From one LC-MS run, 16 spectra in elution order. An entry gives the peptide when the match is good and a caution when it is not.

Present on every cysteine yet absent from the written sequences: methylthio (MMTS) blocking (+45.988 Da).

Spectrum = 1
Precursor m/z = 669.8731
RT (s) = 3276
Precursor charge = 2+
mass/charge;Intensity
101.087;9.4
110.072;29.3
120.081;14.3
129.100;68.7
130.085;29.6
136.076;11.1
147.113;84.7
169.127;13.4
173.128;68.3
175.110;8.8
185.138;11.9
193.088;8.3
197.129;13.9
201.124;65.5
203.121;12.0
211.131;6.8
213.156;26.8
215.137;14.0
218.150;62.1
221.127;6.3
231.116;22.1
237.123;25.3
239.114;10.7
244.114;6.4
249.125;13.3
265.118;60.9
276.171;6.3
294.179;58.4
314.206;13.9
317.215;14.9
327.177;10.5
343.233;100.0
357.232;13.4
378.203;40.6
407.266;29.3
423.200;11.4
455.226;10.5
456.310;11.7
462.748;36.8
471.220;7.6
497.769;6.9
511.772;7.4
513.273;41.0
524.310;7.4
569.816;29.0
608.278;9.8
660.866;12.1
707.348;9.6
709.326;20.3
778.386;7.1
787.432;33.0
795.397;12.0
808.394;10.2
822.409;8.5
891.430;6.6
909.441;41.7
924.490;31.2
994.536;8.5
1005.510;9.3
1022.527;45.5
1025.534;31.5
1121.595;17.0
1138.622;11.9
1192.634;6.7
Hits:
  SLLTHNENLVAK, 99%
Fragment assignments: y1 = 147.113, y2 = 218.150, y3 = 317.215, y7 = 787.432, y8 = 924.490, y8^2+ = 462.748, y9 = 1025.534, y9^2+ = 513.273, y10 = 1138.622, y10^2+ = 569.816, b2 = 201.124, b3 = 314.206, b7 = 795.397, b8 = 909.441, b8^2+ = 455.226, b9 = 1022.527, b9^2+ = 511.772, b10 = 1121.595, b11 = 1192.634, y1-NH3 = 130.085, b8-H2O = 891.430, b9-NH3 = 1005.510, a2 = 173.128, a9 = 994.536, prec-H2O^2+ = 660.866, TH internal = 239.114, NENL internal = 471.220, imm(H) = 110.072

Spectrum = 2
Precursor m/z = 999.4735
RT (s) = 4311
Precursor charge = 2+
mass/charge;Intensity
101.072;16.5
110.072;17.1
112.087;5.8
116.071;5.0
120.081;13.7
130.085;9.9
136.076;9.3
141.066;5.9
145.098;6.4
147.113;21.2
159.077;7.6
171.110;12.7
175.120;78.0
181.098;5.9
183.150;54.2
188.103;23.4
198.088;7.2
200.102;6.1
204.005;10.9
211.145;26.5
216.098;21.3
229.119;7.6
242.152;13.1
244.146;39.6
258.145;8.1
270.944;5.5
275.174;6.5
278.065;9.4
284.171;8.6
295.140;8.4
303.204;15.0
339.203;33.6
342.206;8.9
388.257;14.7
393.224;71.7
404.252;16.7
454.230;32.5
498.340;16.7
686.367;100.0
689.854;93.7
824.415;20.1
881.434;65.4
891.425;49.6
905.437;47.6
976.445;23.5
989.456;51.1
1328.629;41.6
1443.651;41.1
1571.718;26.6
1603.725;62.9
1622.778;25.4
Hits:
  NTPIQDSSSSVGSGEFTGVK picked at isotope +1, 90%
Fragment assignments: y1 = 147.113, y3 = 303.204, y4 = 404.252, y8 = 824.415, y9 = 881.434, y14 = 1328.629, y15 = 1443.651, y16 = 1571.718, y18^2+ = 891.425, b2 = 216.098, y1-NH3 = 130.085, b2-H2O = 198.088, b3-H2O = 295.140, a2 = 188.103, TGV internal = 258.145, PIQ internal = 339.203, PIQD internal = 454.230, imm(Q) = 101.072, imm(F) = 120.081

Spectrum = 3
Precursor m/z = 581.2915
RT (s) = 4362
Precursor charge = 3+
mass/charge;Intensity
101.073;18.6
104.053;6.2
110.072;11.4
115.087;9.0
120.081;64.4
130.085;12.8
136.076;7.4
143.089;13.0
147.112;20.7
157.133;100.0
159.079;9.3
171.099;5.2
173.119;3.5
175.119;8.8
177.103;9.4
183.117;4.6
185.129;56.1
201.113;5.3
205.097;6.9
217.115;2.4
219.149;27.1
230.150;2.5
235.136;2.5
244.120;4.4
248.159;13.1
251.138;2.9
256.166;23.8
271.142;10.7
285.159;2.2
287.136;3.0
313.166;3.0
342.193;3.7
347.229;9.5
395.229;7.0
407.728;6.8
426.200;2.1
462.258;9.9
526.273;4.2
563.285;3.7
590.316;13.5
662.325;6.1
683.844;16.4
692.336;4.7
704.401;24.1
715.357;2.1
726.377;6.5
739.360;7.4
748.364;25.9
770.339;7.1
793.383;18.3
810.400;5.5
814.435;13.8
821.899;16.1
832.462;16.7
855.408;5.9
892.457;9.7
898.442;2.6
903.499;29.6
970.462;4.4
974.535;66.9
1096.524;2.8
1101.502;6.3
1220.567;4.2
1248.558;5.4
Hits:
  VFEGNRPTN[+0.9840]SIMFTK, 50%
  VFEGN[+0.9840]RPTNSIMFTK, 45%
Positional isomers that this scan does not fully resolve.
Fragment assignments for the first candidate: y1 = 147.112, y2 = 248.159, y3 = 395.229, y4 = 526.273, y6 = 726.377, y12^2+ = 683.844, y13^2+ = 748.364, y14^2+ = 821.899, y1-NH3 = 130.085, y2-H2O = 230.150, y13-H2O^2+ = 739.360, a2 = 219.149, imm(M) = 104.053, imm(F) = 120.081

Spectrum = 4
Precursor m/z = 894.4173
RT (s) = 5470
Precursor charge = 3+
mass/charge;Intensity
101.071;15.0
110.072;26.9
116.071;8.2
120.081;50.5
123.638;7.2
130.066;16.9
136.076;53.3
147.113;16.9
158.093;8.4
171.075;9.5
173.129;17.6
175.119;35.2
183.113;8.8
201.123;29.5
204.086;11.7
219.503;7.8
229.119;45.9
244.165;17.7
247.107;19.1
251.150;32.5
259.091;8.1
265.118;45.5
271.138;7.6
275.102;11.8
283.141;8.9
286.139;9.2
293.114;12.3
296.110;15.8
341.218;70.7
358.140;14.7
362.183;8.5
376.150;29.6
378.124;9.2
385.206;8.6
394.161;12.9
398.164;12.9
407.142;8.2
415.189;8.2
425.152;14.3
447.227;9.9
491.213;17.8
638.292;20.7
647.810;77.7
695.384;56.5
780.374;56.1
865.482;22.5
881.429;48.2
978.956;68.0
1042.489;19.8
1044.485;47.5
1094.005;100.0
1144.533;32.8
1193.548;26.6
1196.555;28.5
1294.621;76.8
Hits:
  EYTVTEPERDGVASTYTGAYQWR picked at isotope +2, 90%
Fragment assignments: y1 = 175.119, y5^2+ = 362.183, y6 = 780.374, y7 = 881.429, y8 = 1044.485, y19^2+ = 1094.005, b2 = 293.114, b3 = 394.161, b18^2+ = 978.956, y1-NH3 = 158.093, b2-H2O = 275.102, b3-H2O = 376.150, a2 = 265.118, imm(Q) = 101.071, imm(Y) = 136.076

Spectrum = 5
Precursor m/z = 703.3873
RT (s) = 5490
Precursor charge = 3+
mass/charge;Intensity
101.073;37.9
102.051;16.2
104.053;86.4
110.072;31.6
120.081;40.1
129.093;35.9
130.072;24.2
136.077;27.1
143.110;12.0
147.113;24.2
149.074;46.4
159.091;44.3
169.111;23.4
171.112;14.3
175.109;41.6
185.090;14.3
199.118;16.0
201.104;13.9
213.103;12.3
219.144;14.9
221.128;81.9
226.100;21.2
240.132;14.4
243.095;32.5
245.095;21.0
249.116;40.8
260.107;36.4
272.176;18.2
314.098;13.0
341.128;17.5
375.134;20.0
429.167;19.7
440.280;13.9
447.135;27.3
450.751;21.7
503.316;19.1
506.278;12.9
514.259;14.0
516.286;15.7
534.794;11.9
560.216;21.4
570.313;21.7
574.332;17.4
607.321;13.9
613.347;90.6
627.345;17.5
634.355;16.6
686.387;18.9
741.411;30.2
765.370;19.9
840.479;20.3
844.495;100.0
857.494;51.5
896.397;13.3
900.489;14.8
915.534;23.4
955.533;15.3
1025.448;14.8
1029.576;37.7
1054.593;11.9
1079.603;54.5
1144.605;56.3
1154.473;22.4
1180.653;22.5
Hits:
  AGPPVPASHITPAAVQPPMIR picked at isotope +1, 85%
Fragment assignments: y5 = 613.347, y6 = 741.411, y7 = 840.479, y10 = 1079.603, y11 = 1180.653, b14^2+ = 634.355, a2 = 101.073, PASHIT internal = 607.321, imm(M) = 104.053, imm(H) = 110.072

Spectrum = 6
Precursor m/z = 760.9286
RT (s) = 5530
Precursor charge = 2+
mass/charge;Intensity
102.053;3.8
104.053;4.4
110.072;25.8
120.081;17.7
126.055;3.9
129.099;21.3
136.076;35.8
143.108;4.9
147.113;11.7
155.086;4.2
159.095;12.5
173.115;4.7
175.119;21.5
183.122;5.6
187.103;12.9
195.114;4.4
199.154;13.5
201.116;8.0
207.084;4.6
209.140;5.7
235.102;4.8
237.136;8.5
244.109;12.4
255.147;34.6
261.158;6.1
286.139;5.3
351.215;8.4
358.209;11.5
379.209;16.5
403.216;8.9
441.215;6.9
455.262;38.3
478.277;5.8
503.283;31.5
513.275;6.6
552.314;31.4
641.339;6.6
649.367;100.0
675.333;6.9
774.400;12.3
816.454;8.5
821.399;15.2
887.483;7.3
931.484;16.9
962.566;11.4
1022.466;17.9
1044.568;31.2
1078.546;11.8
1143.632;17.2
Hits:
  VSGSGGLSLLPPPPGGK picked at isotope +1, 90%
Fragment assignments: y1 = 147.113, y3 = 261.158, y4 = 358.209, y5 = 455.262, y6 = 552.314, y7 = 649.367, y10 = 962.566

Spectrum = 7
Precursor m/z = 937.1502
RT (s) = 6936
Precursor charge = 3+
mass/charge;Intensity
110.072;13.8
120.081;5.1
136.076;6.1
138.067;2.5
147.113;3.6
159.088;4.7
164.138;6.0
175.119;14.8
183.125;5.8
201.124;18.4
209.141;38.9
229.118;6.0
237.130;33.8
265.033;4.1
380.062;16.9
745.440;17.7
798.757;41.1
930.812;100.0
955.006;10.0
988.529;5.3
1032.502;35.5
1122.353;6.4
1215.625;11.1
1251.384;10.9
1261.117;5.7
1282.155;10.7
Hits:
  EVADEVTRPRPAGEEALQDVQVMLR picked at isotope +1, 90%
Fragment assignments: y1 = 175.119, y6 = 745.440, y8 = 988.529, y17^2+ = 955.006, b2 = 229.118, b19^2+ = 1032.502, b23^2+ = 1261.117, y23-NH3^2+ = 1282.155, a2 = 201.124, prec-H2O^3+ = 930.812

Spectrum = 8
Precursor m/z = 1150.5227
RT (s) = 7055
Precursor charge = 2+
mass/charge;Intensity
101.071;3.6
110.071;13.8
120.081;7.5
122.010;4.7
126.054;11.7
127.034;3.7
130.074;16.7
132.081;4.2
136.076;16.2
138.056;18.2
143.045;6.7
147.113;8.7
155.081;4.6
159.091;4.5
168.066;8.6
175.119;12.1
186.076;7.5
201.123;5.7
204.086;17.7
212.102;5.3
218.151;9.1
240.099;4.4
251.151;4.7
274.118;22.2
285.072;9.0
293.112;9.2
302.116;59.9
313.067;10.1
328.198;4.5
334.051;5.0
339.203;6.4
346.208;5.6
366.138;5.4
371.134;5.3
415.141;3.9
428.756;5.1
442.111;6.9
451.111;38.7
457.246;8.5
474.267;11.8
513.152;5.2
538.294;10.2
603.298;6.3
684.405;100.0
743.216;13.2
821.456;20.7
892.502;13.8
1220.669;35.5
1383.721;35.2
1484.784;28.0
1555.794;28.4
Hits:
  DWCYEATYSQLAHPIQQAK picked at isotope +2, 99%
Fragment assignments: y1 = 147.113, y2 = 218.151, y3 = 346.208, y4 = 474.267, y6 = 684.405, y7 = 821.456, y8 = 892.502, y11 = 1220.669, y13 = 1484.784, b2 = 302.116, b3 = 451.111, b5 = 743.216, y2-NH3 = 201.123, y3-H2O = 328.198, y4-NH3 = 457.246, a2 = 274.118, CY-CO internal = 285.072, YE internal = 293.112, CY internal = 313.067, PIQ internal = 339.203, CYE internal = 442.111, imm(Q) = 101.071, imm(H) = 110.071, imm(Y) = 136.076, imm(W) = 159.091

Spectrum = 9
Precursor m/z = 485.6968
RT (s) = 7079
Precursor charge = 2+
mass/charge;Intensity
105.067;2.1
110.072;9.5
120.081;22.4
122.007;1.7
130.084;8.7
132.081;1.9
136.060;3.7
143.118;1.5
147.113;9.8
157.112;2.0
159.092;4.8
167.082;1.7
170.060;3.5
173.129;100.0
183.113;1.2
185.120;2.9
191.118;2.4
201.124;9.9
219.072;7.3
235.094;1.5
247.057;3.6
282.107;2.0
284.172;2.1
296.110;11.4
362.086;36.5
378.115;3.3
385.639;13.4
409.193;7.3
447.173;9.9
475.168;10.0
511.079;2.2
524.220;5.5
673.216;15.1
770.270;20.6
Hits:
  SIPCDLCK, 99%
Fragment assignments: y1 = 147.113, y2 = 296.110, y3 = 409.193, y4 = 524.220, y5 = 673.216, y6 = 770.270, y6^2+ = 385.639, b2 = 201.124, b4 = 447.173, b2-H2O = 183.113, a2 = 173.129, PC internal = 247.057, PCD internal = 362.086, CDL internal = 378.115, IPCD internal = 475.168

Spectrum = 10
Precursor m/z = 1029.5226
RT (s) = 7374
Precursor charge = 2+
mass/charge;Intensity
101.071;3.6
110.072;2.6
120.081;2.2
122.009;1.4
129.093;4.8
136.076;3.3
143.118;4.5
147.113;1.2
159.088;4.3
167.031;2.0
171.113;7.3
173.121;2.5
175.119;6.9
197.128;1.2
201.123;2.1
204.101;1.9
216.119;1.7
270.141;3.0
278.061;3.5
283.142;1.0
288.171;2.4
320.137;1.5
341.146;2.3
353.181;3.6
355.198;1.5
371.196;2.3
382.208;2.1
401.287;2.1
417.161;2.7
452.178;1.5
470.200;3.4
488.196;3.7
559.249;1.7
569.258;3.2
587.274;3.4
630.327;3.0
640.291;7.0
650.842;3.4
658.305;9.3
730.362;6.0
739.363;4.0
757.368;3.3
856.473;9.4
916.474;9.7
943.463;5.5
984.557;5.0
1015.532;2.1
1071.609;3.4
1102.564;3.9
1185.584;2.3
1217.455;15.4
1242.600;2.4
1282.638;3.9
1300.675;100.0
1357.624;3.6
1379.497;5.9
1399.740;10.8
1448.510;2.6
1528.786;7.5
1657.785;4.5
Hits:
  AVAGTEEVPTSVGEAEELLR picked at isotope +1, 90%
Fragment assignments: y1 = 175.119, y3 = 401.287, y8 = 916.474, y10 = 1102.564, y12 = 1300.675, y12^2+ = 650.842, y13 = 1399.740, y14 = 1528.786, b2 = 171.113, b7 = 658.305, b8 = 757.368, b5-H2O = 382.208, b7-H2O = 640.291, b8-H2O = 739.363, a2 = 143.118, VP internal = 197.128, GTEE internal = 417.161

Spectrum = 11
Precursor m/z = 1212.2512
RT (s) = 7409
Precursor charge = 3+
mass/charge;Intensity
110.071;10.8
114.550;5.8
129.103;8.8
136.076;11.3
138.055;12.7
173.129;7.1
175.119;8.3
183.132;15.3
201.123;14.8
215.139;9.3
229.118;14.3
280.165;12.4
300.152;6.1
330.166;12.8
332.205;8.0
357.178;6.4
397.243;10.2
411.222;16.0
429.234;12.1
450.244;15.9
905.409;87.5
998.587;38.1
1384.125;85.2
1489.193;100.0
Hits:
  LDVTLDPIPNAVESVSHSDPNKDAVDPENDFQR picked at isotope +1, 60%
Fragment assignments: y1 = 175.119, y3 = 450.244, y7 = 905.409, y25^2+ = 1384.125, y27^2+ = 1489.193, b2 = 229.118, b4 = 429.234, b4-H2O = 411.222, a2 = 201.123, TL internal = 215.139, AVE internal = 300.152, TLD internal = 330.166, imm(H) = 110.071

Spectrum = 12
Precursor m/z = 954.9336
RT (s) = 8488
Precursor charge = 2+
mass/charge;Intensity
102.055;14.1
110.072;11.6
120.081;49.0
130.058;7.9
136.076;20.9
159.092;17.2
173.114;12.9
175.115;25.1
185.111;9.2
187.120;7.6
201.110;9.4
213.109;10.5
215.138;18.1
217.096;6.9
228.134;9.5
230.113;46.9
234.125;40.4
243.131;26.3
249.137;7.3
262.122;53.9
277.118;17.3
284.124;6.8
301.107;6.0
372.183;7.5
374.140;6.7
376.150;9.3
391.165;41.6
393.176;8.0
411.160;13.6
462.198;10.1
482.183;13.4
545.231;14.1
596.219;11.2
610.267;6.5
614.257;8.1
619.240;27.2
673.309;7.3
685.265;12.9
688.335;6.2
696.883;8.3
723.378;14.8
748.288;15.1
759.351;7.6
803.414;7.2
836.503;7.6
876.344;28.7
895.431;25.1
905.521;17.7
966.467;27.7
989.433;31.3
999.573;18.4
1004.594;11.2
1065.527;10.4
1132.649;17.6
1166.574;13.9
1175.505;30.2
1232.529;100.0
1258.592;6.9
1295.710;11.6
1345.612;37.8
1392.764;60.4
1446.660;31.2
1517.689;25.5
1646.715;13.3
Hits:
  NFEATLGWLQEHACSR picked at isotope +1, 99%
Fragment assignments: y4 = 482.183, y5 = 619.240, y6 = 748.288, y7 = 876.344, y8 = 989.433, y9 = 1175.505, y10 = 1232.529, y11 = 1345.612, y11^2+ = 673.309, y12 = 1446.660, y13 = 1517.689, y13^2+ = 759.351, b2 = 262.122, b3 = 391.165, b4 = 462.198, b14 = 1646.715, b3-NH3 = 374.140, b5-H2O = 545.231, a2 = 234.125, TL internal = 215.138, FE internal = 277.118, imm(E) = 102.055, imm(H) = 110.072, imm(F) = 120.081, imm(W) = 159.092

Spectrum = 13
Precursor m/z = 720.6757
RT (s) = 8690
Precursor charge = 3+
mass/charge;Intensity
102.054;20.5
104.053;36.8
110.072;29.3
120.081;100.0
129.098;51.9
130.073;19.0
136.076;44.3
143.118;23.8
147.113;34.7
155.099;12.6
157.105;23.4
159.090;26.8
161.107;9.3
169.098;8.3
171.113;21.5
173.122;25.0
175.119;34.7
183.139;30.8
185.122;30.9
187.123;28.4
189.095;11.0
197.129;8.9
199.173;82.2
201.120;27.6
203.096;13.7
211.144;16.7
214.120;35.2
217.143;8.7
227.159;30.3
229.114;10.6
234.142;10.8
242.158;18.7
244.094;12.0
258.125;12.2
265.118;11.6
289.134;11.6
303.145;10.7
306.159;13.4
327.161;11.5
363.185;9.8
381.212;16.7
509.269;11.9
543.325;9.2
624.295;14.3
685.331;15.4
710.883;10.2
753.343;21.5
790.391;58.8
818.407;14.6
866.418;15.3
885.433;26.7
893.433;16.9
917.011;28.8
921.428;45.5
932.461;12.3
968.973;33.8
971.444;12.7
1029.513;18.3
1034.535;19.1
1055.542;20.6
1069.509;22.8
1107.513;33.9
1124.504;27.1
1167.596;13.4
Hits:
  RIDFSGNMIEEIEDGAFSK picked at isotope +2, 99%
Fragment assignments: y1 = 147.113, y2 = 234.142, y3 = 381.212, y5 = 509.269, y6 = 624.295, y7 = 753.343, y8 = 866.418, y10 = 1124.504, b7 = 790.391, b8 = 921.428, imm(E) = 102.054, imm(M) = 104.053, imm(F) = 120.081

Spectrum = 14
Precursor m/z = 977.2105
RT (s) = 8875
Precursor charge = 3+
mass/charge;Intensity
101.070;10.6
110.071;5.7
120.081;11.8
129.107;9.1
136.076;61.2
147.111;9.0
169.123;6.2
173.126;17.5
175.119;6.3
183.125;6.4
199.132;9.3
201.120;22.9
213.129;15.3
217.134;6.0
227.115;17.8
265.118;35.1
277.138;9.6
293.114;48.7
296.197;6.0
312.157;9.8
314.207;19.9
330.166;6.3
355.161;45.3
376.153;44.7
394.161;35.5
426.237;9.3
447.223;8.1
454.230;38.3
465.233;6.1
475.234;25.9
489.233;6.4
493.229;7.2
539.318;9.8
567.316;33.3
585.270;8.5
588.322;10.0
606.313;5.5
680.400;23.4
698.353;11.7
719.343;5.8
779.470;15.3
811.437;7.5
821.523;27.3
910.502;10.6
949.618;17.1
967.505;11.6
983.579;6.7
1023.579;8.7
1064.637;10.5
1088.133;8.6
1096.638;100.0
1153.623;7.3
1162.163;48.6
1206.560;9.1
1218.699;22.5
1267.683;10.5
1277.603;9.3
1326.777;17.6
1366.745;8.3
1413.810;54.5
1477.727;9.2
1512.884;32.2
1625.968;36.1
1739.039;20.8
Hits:
  YETVLMPEQVILVSYVDKPHITLIK picked at isotope +1, 99%
Fragment assignments: y1 = 147.111, y7 = 821.523, y8 = 949.618, y9 = 1064.637, y11 = 1326.777, y12 = 1413.810, y13 = 1512.884, y14 = 1625.968, y15 = 1739.039, y17^2+ = 983.579, y19^2+ = 1096.638, y20^2+ = 1162.163, y21^2+ = 1218.699, b2 = 293.114, b3 = 394.161, b4 = 493.229, b5 = 606.313, y19-NH3^2+ = 1088.133, b3-H2O = 376.153, b6-H2O = 719.343, a2 = 265.118, a4 = 465.233, TVL-H2O internal = 296.197, ETV-H2O internal = 312.157, TVL internal = 314.207, ETV internal = 330.166, PEQ internal = 355.161, PEQV internal = 454.230, PEQVI internal = 567.316, PEQVIL internal = 680.400, imm(Q) = 101.070, imm(H) = 110.071, imm(Y) = 136.076

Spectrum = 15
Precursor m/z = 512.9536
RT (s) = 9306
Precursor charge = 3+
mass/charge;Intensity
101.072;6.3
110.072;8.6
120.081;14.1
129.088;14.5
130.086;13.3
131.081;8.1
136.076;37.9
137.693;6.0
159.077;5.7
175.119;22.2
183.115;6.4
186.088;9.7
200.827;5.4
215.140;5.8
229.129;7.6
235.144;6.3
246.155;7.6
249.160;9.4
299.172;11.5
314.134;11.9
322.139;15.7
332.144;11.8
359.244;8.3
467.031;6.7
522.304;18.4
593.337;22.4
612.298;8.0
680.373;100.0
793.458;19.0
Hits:
  TTEIGQLISAYLAR picked at isotope +1, 99%
Fragment assignments: y1 = 175.119, y2 = 246.155, y3 = 359.244, y4 = 522.304, y5 = 593.337, y6 = 680.373, y7 = 793.458, b3 = 332.144, y2-NH3 = 229.129, b3-H2O = 314.134, b6-H2O = 612.298, SA-CO internal = 131.081, SA internal = 159.077, GQ internal = 186.088, IGQ internal = 299.172, SAY internal = 322.139, imm(Q) = 101.072, imm(Y) = 136.076

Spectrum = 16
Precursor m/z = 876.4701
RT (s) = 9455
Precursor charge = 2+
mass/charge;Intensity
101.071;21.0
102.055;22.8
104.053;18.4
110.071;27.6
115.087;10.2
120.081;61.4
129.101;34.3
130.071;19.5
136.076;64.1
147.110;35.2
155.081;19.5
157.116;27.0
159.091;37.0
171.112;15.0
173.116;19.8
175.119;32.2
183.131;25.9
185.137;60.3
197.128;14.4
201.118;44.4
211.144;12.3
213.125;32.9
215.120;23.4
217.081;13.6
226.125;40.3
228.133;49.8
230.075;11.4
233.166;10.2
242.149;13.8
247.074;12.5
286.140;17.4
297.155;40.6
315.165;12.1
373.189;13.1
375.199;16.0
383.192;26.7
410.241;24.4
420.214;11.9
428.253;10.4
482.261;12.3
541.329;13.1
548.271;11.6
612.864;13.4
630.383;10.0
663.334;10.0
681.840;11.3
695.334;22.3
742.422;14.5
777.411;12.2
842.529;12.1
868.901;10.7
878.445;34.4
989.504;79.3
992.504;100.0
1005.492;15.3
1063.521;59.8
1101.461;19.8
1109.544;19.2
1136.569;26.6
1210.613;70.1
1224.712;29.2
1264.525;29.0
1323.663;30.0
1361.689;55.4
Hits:
  NLSLLFAPSLFQTDGK picked at isotope +1, 99%
Fragment assignments: y1 = 147.110, y4 = 420.214, y5 = 548.271, y6 = 695.334, y9 = 992.504, y10 = 1063.521, y11 = 1210.613, b2 = 228.133, b3 = 315.165, b4 = 428.253, b5 = 541.329, y1-H2O = 129.101, b3-H2O = 297.155, b4-H2O = 410.241, b7-NH3 = 742.422, imm(Q) = 101.071, imm(F) = 120.081

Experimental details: Species of origin: Gallus gallus. Conditions of this sample: strain: specific-pathogen-free White Leghorn; material: spleen; time: 4 days post-infection. Cleaved with trypsin. Analysis was carried out on Q Exactive.